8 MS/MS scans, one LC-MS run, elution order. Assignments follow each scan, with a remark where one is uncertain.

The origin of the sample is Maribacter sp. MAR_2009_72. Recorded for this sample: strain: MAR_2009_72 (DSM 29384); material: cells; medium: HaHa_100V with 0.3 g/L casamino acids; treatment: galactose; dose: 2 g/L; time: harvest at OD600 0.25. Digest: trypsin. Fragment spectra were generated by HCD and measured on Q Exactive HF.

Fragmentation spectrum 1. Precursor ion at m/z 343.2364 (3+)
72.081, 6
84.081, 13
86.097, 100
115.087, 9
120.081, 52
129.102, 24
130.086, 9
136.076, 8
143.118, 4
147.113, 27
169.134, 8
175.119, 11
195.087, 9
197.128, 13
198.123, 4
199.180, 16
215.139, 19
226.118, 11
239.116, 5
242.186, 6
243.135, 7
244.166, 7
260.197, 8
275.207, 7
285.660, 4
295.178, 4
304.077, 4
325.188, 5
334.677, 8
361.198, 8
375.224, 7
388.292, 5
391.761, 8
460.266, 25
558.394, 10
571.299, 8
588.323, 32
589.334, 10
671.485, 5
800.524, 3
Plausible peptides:
- LIELGLIKK with an M+1 precursor, secure, 99%
Backbone bonds with an ion: 6 of 8
Peak identities:
mz,ion
84.081,immonium K-NH3
86.097,immonium L/I
129.102,y(1)-H2O
130.086,y(1)-NH3
147.113,y(1)
199.180,a(2)
275.207,y(2)
388.292,y(3)
391.761,y(7)-H2O++
558.394,y(5)
671.485,y(6)
800.524,y(7)

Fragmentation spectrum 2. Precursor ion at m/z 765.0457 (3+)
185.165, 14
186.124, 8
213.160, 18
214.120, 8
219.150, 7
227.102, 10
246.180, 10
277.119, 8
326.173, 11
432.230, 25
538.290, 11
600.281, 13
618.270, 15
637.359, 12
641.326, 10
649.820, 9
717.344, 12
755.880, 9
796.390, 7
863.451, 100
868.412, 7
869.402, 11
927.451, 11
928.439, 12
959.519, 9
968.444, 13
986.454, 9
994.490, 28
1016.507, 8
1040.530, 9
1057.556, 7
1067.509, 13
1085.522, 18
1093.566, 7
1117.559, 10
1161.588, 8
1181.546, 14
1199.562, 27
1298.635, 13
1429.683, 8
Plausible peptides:
- ETDNVRVN(deam)GVNVMPEVYEVK with an M+1 precursor, probable, 85%
- none of these, outside chance, 15%
Backbone bonds with an ion: 8 of 19
Peak identities:
mz,ion
186.124,internal NV-CO
214.120,internal NV
227.102,internal PE
246.180,y(2)
326.173,internal PEV
432.230,y(7)++
538.290,y(4)
600.281,b(11)++
637.359,y(5)
649.820,b(12)++
717.344,internal PEVYEV
796.390,b(7)-H2O
863.451,y(7)
869.402,b(16)-NH3++
968.444,b(9)-H2O
986.454,b(9)
994.490,y(8)
1067.509,b(10)-H2O
1085.522,b(10)
1093.566,y(9)
1181.546,b(11)-H2O
1199.562,b(11)
1298.635,b(12)
1429.683,b(13)

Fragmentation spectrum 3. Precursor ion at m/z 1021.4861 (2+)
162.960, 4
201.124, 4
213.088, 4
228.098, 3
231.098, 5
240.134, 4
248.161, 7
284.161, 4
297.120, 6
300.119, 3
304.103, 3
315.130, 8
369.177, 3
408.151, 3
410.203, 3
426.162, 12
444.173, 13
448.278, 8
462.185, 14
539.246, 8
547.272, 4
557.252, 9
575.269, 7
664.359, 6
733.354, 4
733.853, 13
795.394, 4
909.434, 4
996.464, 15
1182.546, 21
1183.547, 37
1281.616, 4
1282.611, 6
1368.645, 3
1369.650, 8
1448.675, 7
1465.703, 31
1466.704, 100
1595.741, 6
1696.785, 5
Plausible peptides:
- ISGSTEPSVWSNMSESLTK with an M+2 precursor, secure, 99%
Backbone bonds with an ion: 11 of 18
Peak identities:
mz,ion
201.124,b(2)
240.134,b(3)-H2O
248.161,y(2)
284.161,internal PSV
448.278,y(4)
547.272,a(6)
575.269,b(6)
664.359,y(6)
733.354,y(13)++
733.853,y(13)++ iso1
795.394,y(7)
909.434,y(8)
996.464,y(9)
1182.546,y(10)
1183.547,y(10) iso1
1281.616,y(11)
1282.611,y(11) iso1
1368.645,y(12)
1369.650,y(12) iso1
1448.675,y(13)-NH3
1465.703,y(13)
1466.704,y(13) iso1

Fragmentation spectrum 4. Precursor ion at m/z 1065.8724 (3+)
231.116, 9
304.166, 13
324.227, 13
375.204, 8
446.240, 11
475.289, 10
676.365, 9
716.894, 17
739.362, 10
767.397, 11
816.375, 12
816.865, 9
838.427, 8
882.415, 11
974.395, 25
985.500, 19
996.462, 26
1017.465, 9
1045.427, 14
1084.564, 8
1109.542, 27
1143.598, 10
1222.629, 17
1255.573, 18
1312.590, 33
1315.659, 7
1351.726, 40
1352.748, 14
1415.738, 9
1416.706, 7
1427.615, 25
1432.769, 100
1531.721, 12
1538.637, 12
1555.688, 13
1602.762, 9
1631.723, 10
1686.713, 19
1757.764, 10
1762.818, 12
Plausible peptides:
- VMMNIQHYGNTTSATLPLLLNDYESQIK with an M+1 precursor, probable, 90%
Backbone bonds with an ion: 9 of 27
Peak identities:
mz,ion
231.116,b(2)
324.227,internal LPL
475.289,y(4)
716.894,y(12)++
767.397,y(6)
816.375,b(15)-H2O++
816.865,b(15)-NH3++
882.415,y(7)
996.462,y(8)
1017.465,b(8)
1109.542,y(9)
1222.629,y(10)
1415.738,y(12)-NH3
1432.769,y(12)
1631.723,b(15)-H2O
1762.818,b(16)

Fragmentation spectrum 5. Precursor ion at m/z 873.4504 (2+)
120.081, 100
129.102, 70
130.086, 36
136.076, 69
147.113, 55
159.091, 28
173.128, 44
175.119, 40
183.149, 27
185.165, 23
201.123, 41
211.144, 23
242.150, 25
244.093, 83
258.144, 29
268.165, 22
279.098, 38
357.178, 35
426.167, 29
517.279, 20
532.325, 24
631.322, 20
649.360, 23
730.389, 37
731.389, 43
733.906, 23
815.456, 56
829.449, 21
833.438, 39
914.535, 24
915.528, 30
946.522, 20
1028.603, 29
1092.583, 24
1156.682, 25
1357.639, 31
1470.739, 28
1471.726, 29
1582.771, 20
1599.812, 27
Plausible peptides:
- YDFYQLLREELQK with an M+1 precursor, secure, 99%
Backbone bonds with an ion: 8 of 12
Peak identities:
mz,ion
120.081,immonium F
129.102,y(1)-H2O
130.086,y(1)-NH3
136.076,immonium Y
147.113,y(1)
258.144,y(2)-NH3
279.098,b(2)
426.167,b(3)
733.906,y(11)++
915.528,y(7)
1028.603,y(8)
1156.682,y(9)
1357.639,b(10)
1470.739,b(11)

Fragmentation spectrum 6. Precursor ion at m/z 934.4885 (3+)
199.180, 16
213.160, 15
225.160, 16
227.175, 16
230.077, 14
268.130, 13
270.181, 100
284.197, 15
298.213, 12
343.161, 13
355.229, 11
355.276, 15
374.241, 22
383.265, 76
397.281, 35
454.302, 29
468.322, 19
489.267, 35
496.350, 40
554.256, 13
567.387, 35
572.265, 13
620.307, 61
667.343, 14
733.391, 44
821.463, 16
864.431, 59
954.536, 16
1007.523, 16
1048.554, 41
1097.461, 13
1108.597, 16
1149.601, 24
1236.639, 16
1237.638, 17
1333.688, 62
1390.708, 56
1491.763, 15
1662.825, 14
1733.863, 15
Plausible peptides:
- AVVLLAGTNDIAGNTGPSTIAMIMDNIK with an M+1 precursor, probable, 90%
- AVVLLAGTN(deam)DIAGNTGPSTIAMIMDNIK, outside chance, 5%
Backbone bonds with an ion: 18 of 27
Peak identities (first sequence):
mz,ion
199.180,internal LL-CO
213.160,internal VL
227.175,internal LL
230.077,internal ND
270.181,b(3)
298.213,internal LLA
343.161,internal NDI
374.241,y(3)
383.265,b(4)
397.281,internal VLLA
489.267,y(4)
496.350,b(5)
567.387,b(6)
620.307,y(5)
667.343,y(12)++
733.391,y(6)
864.431,y(7)
954.536,b(10)
1048.554,y(9)
1149.601,y(10)
1236.639,y(11)
1237.638,y(11) iso1
1333.688,y(12)
1390.708,y(13)
1491.763,y(14)
1662.825,y(16)
1733.863,y(17)

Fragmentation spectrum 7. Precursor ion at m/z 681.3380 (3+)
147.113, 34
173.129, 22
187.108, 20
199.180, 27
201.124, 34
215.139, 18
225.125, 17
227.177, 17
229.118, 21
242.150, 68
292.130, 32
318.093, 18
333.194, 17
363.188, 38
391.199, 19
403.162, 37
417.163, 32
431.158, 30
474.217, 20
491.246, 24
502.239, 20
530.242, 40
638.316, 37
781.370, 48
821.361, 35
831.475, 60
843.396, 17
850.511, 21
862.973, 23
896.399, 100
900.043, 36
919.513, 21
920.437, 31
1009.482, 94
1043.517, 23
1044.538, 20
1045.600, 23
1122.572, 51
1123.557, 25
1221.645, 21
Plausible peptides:
- ISDDVYQVLLDE(me)FQTDK, probable, 90%
Mass error: +1.5 ppm | Backbone bonds with an ion: 11 of 16
Peak identities:
mz,ion
147.113,y(1)
173.129,a(2)
199.180,internal LL-CO
201.124,b(2)
227.177,internal LL
229.118,internal LD
292.130,internal YQ
318.093,internal SDD
363.188,y(3)
391.199,internal VYQ
417.163,internal SDDV
474.217,y(4)-NH3
491.246,y(4)
530.242,b(5)
638.316,y(5)
781.370,y(6)
821.361,b(7)
896.399,y(7)
920.437,b(8)
1009.482,y(8)
1122.572,y(9)
1221.645,y(10)

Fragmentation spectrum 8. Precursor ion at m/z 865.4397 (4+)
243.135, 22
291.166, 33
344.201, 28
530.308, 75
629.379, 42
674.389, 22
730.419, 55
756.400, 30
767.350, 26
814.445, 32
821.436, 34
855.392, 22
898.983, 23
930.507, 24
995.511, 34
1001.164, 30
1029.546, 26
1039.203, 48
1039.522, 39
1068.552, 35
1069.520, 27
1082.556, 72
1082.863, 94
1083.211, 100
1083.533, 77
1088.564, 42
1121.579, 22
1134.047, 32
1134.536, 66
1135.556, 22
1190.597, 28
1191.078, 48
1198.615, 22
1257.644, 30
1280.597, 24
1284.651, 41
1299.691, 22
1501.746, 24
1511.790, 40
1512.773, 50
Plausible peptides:
- VIMIDSSDFEGKFEFRPLEPGYGLTVGNALR with an M+1 precursor, outside chance, 25%
- VIMIDSSDFEGKFEFR(cit)PLEPGYGLTVGNALR, outside chance, 10%
- none of these, favoured, 65%
Peak identities (first sequence):
mz,ion
344.201,b(3)
530.308,y(5)
629.379,y(6)
730.419,y(7)
930.507,y(17)++
1001.164,y(27)+++
1068.552,y(19)++
1082.556,y(29)+++